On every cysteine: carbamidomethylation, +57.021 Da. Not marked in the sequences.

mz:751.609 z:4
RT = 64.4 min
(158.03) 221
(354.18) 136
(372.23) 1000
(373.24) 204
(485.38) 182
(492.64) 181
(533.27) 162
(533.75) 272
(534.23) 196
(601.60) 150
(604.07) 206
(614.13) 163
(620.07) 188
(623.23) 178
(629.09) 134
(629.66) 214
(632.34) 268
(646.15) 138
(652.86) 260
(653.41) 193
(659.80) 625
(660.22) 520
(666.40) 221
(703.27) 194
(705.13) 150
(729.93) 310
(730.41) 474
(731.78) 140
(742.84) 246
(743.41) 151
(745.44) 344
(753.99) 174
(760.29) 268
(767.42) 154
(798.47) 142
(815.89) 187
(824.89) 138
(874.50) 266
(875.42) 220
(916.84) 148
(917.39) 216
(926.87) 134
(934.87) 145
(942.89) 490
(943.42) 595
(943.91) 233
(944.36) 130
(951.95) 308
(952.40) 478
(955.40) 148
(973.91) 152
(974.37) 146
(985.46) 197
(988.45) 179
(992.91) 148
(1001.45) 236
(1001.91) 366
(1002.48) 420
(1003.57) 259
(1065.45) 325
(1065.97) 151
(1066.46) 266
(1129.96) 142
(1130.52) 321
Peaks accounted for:
354.18  y4-H2O or b8²⁺
372.23  y4
373.24  y4 iso1
485.38  y5
632.34  y6
703.27  b14²⁺
731.78  b15²⁺
742.84  y14²⁺
745.44  y7
753.99  b23³⁺
760.29  b16²⁺
815.89  b17²⁺
874.50  y8
942.89  b20-H2O²⁺
952.40  b20²⁺
985.46  y9-NH3
1001.91  b21²⁺
1002.48  y9
1003.57  y9 iso1
1065.45  b22²⁺
1129.96  b23²⁺
Peptide: GRGGPPGQFHDNANGGQ(-nh3)NGTVQEIM(ox)IPAGK
Estimated confidence: speculative
Also possible: GRGGPPGQFHDNANGGQN(-nh3)GTVQEIM(ox)IPAGK [speculative]
Same sequence; the site is what is uncertain.

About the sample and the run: The material is from Homo sapiens. Protein digestion was performed with trypsin. Mass spectrometer Orbitrap Fusion Lumos, fragmentation HCD. Fragment m/z values are accurate only to about 0.5.